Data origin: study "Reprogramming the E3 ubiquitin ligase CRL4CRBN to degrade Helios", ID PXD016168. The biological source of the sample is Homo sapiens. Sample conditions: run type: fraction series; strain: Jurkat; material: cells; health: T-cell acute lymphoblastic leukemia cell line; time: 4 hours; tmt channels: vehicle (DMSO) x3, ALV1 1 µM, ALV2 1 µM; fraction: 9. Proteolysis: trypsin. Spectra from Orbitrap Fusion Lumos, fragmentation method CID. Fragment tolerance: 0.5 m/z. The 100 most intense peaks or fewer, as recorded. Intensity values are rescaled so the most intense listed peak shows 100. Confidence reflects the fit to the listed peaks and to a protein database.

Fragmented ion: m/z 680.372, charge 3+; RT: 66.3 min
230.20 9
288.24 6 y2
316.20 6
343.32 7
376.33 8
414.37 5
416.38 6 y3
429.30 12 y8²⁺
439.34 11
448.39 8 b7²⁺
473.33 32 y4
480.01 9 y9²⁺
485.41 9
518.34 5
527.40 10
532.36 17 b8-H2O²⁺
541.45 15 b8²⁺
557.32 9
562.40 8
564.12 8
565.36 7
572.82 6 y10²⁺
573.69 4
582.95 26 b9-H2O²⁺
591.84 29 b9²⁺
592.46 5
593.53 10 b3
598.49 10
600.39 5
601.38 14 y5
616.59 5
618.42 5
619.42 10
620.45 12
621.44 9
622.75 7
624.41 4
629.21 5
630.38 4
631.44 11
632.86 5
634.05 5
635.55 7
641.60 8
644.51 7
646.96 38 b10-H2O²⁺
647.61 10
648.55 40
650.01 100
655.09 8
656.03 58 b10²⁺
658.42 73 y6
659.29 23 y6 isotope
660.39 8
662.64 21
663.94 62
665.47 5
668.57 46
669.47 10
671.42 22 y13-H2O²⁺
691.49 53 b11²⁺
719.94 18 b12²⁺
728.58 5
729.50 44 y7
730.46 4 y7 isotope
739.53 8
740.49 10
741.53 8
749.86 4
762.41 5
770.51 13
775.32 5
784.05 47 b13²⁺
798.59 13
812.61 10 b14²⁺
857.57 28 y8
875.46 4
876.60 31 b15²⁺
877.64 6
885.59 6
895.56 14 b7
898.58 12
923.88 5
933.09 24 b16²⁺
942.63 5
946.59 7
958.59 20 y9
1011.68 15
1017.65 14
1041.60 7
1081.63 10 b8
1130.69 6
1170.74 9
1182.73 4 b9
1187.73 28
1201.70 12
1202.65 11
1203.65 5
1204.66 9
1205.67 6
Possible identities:
1. [TMT6plex]-HLLSGGTWTQAGQGQLR, 99%
PTMs: a TMT 6/10/11-plex tag on the N-terminus; Calculated mass: 2038.0911 Da; Share of listed intensity explained: 48%; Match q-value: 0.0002; From protein: Unhealthy ribosome biogenesis protein 2 homolog (URB2, Q14146); Protein positions: 210-226; Species: Homo sapiens; Observed mass: 2038.094 Da